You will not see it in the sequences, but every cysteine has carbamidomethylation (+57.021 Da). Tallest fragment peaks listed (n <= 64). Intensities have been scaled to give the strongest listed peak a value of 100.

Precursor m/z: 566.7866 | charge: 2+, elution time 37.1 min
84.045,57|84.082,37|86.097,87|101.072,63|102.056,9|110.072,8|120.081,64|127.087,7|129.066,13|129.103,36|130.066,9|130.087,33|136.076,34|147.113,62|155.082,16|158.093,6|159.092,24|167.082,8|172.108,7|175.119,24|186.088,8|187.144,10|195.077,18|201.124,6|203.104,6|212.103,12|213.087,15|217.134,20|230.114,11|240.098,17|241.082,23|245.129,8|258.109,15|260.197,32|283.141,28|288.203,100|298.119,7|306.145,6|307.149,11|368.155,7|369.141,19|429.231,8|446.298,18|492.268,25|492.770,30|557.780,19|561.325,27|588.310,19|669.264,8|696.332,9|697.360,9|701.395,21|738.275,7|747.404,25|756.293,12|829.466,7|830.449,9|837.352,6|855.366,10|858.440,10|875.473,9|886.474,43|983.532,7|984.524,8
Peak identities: {"immonium E-H2O": 84.05, "immonium K-NH3": 84.08, "immonium L/I": 86.10, "a1": 101.07, "immonium E": 102.06, "y1-H2O": 129.10, "y1-NH3": 130.09, "y1": 147.11, "immonium W": 159.09, "a2": 230.11, "b2-H2O": 240.10, "b2-NH3": 241.08, "b2": 258.11, "y2": 260.20, "b3-H2O": 368.16, "b3-NH3": 369.14, "y7-H2O++": 429.23, "y4": 446.30, "precursor-H2O++": 557.78, "y5": 561.33, "b5-H2O": 669.26, "y6": 747.40, "b6-H2O": 756.29, "b7-H2O": 855.37, "y7-NH3": 858.44}
Best candidate: QEQWDSVIK - near certain
Molecular formula: C50H77N13O17 | Theoretical neutral mass: 1131.5560 Da | Precursor error: +2.3 ppm | Explained intensity: 50% | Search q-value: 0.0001 | Observed mass: 1131.559 Da | Order not fixed by the main ion series: Q1-E2, S6-V7
Likely interfering peptide: FPGQLNADLR, 2+, precursor 565.80. Ions: y1 175.12, b2 245.13, y2 288.20, y5 588.31, y6 701.40, y8 886.47, y9 983.53

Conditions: Enzymatic digestion was performed using trypsin. Fragmentation mode: HCD.